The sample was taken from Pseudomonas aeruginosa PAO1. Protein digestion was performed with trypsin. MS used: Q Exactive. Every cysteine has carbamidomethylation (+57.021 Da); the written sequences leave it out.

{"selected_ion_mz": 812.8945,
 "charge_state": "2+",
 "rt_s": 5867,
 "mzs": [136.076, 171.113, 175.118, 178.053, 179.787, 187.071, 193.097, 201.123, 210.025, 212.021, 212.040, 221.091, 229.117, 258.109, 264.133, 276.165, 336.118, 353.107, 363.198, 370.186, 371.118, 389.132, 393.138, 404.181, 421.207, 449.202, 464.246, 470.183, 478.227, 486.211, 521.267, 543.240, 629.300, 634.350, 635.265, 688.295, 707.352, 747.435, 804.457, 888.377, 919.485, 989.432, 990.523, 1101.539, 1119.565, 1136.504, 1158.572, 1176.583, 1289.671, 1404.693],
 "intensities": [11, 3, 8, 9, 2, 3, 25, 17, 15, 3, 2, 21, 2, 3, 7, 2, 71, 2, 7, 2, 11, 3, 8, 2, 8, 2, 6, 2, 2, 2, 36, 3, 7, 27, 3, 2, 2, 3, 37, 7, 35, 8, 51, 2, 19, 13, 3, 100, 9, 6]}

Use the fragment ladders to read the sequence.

In neutral form, the 2+ precursor at m/z 812.8945 has a mass of 1623.774 Da.

y ions, from the C-terminus, starting at water plus a proton (19.018):
y1 175.118: +156.100 = R
y2 276.165: +101.047 = T
y3 363.198: +87.033 = S
y4 464.246: +101.048 = T
y5 521.267: +57.021 = G
y6 634.350: +113.083 = L/I
y7 747.435: +113.085 = L/I
y8 804.457: +57.022 = G
y9 919.485: +115.028 = D
y10 990.523: +71.038 = A
y11 1119.565: +129.042 = E
y12 1176.583: +57.018 = G
y13 1289.671: +113.088 = L/I
y14 1404.693: +115.022 = D
From the last y ion to the whole peptide (MH+): 220.09 = a mass that would fit G + Y

b-ion series, N-terminus onward, starting at 1.007 (a proton):
b2 221.091: +220.084 = a mass that would fit G + Y
b3 336.118: +115.027 = D
b4 449.202: +113.084 = L/I
b ion 635.265: +186.063 = a mass that would fit W, or A + D, or E + G

What the steps support is <gap 220.084>DLGEADGLLGTSTR; they leave the rest open. Mass does not tell L from I, so L stands for either.

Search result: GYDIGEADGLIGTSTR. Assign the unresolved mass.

GY accounts for the 220.084 gap (calc. 220.085).
The peptide's calculated mass is 1623.774 Da.

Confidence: confident, 99%
Peaks accounted for: 136.076: immonium Y | 171.113: internal IG | 175.118: y_1 | 187.071: internal GE | 193.097: a_2 | 201.123: internal DI-CO | 221.091: b_2 | 229.117: internal DI | 258.109: internal GEA | 276.165: y_2 | 336.118: b_3 | 363.198: y_3 | 421.207: a_4 | 449.202: b_4 | 464.246: y_4 | 521.267: y_5 | 634.350: y_6 | 635.265: b_6 | 688.295: b_7-H2O | 747.435: y_7 | 804.457: y_8 | 919.485: y_9 | 990.523: y_10 | 1119.565: y_11 | 1158.572: y_12-H2O | 1176.583: y_12 | 1289.671: y_13 | 1404.693: y_14